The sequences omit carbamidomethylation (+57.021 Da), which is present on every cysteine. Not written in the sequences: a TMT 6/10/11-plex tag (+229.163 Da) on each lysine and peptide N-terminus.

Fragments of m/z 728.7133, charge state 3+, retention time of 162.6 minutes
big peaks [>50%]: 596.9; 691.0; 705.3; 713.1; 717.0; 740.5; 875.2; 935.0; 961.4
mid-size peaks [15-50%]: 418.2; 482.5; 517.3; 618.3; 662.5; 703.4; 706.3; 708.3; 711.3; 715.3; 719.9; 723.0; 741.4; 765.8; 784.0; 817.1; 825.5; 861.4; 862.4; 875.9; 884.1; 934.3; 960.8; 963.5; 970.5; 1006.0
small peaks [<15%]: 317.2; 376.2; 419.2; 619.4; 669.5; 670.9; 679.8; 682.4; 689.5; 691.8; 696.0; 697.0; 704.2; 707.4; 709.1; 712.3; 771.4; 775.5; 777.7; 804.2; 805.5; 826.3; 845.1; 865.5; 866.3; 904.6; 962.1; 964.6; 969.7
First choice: NVIM[+15.9949]FLGDGMGVSTVTAAR, confident
Mods: oxidation on M4
Mass error: -4.6 ppm
Explained intensity: 47%
Bond coverage: 11 of 18
Source protein: Alkaline phosphatase, tissue-nonspecific isozyme (ALPL, P05186)
Protein positions: 53-71
Taxon: Homo sapiens
Observed mass: 2183.118 Da
Order not shown by the fragments: N1-M4, F5-L6, G7-G9
Fragment assignments: 317.2 y(3) | 418.2 y(4) | 419.2 y(4) M+1 | 517.3 y(5) | 596.9 b(9)^2+ | 618.3 y(6) | 619.4 y(6) M+1 | 662.5 b(10)^2+ | 691.0 b(11)^2+ | 703.4 b(4) | 705.3 y(7) | 723.0 parent-H2O^3+ | 740.5 b(12)^2+ | 784.0 b(13)^2+ | 825.5 b(14)-H2O^2+ | 861.4 y(9) | 862.4 y(9) M+1 | 884.1 b(15)^2+ | 963.5 b(6) | 964.6 b(6) M+1 | 1006.0 b(18)^2+

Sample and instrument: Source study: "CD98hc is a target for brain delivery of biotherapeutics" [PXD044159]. Origin (species): Homo sapiens. Proteins were proteolysed with trypsin. MS/MS on Orbitrap Fusion, fragmentation by CID. Expect fragment mass errors of up to 0.5 m/z.